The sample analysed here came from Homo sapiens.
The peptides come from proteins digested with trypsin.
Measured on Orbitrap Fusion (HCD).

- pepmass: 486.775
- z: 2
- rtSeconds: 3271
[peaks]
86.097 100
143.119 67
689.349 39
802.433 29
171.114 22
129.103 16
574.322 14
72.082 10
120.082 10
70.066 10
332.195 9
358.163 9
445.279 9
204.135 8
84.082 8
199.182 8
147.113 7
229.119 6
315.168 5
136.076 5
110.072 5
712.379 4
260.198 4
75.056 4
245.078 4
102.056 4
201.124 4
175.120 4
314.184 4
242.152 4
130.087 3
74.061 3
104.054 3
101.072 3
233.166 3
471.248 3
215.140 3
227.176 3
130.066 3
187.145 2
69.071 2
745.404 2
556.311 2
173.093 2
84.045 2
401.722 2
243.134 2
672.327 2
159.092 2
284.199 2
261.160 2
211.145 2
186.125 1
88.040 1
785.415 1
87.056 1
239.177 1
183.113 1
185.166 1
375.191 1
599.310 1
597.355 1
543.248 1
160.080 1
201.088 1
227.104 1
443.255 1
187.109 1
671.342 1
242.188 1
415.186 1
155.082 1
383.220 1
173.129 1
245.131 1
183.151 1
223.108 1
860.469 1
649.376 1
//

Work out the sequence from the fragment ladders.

Precursor (2+) at m/z 486.775: neutral mass 971.535 Da.

y ions read from the C-terminal end; the starting point is water plus a proton (19.018):
y1 147.113: +128.095 = K
y2 204.135: +57.022 = G
y3 332.195: +128.060 = Q
y4 445.279: +113.084 = L/I
y5 574.322: +129.043 = E
y6 689.349: +115.027 = D
y7 802.433: +113.084 = L/I
From the last y ion to the intact peptide (MH+): 170.11 = tentatively A + V, or G + L/I, order unknown

Beginning at a proton (1.007), read the b ions from the N-terminus:
b2 171.114: +170.107 = tentatively A + V, or G + L/I, order unknown
b3 284.199: +113.085 = L/I

Putting the steps together: {170.107}LDELQGK. This is not a full sequence. L = Leu or Ile.

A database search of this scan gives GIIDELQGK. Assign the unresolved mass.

170.107 Da is GI, whose residues add up to 170.106.
Whole peptide: calculated 971.529 Da, measured 971.535.

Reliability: secure
Explained peaks: y1 147.11 | y2 204.14 | y3 332.20 | y4 445.28 | y5 574.32 | y6 689.35 | y7 802.43 | y7++ 401.72 | b2 171.11 | b3 284.20 | y1-H2O 129.10 | y1-NH3 130.09 | y2-H2O 186.13 | y2-NH3 187.11 | y3-H2O 314.18 | y3-NH3 315.17 | y5-H2O 556.31 | y6-H2O 671.34 | y6-NH3 672.33 | y7-NH3 785.42 | a2 143.12 | internal-II-CO 199.18 | internal-ID-CO 201.12 | internal-EL-CO 215.14 | internal-II 227.18 | internal-ID 229.12 | internal-LQ 242.15 | internal-EL 243.13 | internal-DE 245.08 | internal-IDE 358.16 | internal-IIDE 471.25 | imm(E-H2O) 84.05 | imm(K-NH3) 84.08 | imm(L/I) 86.10 | imm(D) 88.04 | imm(Q) 101.07 | imm(E) 102.06